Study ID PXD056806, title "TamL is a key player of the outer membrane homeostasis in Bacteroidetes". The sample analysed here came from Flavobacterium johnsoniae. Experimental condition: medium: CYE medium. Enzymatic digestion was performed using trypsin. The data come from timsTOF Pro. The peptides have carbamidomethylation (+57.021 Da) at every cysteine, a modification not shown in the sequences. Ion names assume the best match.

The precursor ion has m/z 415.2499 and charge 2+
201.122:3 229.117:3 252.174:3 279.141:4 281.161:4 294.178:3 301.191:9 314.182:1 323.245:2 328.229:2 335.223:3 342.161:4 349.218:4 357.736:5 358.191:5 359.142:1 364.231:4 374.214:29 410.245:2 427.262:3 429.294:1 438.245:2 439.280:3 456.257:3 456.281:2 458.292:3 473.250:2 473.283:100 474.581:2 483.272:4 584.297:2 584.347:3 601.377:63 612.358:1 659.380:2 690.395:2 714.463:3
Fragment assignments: 473.283 = y_4; 601.377 = y_5 +K; 301.191 = y_5++; 714.463 = y_6 +L; 357.736 = y_6++; 229.117 = b_2 +DL; 456.257 = y_4-NH3; 584.347 = y_5-NH3; 349.218 = y_6-NH3++; 410.245 = b_4-H2O; 201.122 = a_2
Peptide matches:
1) DLKAINR: more likely than not, 80%
2) none of these: less likely, 20%
Measured neutral mass: 828.485 Da